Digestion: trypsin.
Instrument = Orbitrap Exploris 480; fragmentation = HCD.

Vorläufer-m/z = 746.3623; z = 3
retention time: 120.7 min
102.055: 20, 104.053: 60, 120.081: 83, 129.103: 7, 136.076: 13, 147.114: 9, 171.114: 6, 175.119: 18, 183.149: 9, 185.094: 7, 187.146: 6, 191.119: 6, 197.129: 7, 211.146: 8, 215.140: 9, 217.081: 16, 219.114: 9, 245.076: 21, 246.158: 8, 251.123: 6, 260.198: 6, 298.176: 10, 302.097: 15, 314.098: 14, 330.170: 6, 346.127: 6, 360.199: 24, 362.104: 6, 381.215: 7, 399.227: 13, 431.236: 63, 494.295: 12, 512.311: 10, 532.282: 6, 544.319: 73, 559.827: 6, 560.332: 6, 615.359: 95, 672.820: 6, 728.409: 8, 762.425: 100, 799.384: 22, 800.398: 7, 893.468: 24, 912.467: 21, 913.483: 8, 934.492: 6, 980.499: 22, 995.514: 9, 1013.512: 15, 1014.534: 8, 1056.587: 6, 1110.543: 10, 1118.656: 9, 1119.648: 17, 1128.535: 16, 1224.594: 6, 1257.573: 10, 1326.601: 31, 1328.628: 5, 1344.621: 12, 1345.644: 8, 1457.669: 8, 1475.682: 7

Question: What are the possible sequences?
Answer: SPITIGDDLTDESMFAIANAR
Reliability: 0.99

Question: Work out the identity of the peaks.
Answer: 175.119 y1; 246.158 y2; 360.199 y3; 431.236 y4; 544.319 y5; 615.359 y6; 762.425 y7; 893.468 y8; 980.499 y9; 185.094 b2; 298.176 b3; 399.227 b4; 512.311 b5; 799.384 b8; 912.467 b9; 1013.512 b10; 1128.535 b11; 1257.573 b12; 1344.621 b13; 381.215 b4-H2O; 494.295 b5-H2O; 995.514 b10-H2O; 1110.543 b11-H2O; 1326.601 b13-H2O; 171.114 int(IG); 183.149 int(PI-CO); 187.146 int(IT-CO); 191.119 int(FA-CO); 197.129 int(IT-H2O); 211.146 int(PI); 215.140 int(IT); 217.081 int(TD); 219.114 int(FA); 245.076 int(DE); 346.127 int(TDE); 102.055 imm E; 104.053 imm M; 120.081 imm F

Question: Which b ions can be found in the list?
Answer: b2, b3, b4, b5, b8, b9, b10, b11, b12 and b13.